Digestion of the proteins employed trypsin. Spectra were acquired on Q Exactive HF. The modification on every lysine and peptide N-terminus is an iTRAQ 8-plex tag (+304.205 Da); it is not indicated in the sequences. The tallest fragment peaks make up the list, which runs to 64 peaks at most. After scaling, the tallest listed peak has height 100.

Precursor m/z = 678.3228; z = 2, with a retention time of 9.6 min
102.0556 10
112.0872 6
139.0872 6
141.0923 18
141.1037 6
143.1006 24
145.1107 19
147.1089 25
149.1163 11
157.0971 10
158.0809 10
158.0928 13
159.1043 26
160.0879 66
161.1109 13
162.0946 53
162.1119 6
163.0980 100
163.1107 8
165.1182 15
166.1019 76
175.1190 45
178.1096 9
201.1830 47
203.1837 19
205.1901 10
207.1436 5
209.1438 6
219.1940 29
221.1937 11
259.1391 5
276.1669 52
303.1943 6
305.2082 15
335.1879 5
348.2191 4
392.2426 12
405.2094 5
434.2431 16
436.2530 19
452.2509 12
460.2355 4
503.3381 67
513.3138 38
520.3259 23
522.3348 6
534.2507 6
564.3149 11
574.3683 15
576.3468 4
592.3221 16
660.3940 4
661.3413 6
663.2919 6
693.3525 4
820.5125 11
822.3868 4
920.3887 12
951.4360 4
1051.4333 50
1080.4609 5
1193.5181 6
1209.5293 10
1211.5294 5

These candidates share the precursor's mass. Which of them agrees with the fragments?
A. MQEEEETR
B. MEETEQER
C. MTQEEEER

The answer is A. b and y ions matched: 11 for A, 3 for B and 3 for C.

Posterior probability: 99%
Explained peaks: [(276.1669, "y2+"), (175.1190, "y1+"), (436.2530, "b1+"), (158.0928, "y1-NH3+"), (920.3887, "y7+"), (564.3149, "b2+"), (102.0556, "imm. E"), (663.2919, "y5+"), (112.0872, "imm. R-NH3"), (534.2507, "y4+"), (259.1391, "y2-NH3+"), (405.2094, "y3+"), (693.3525, "b3+"), (822.3868, "b4+"), (951.4360, "b5+")]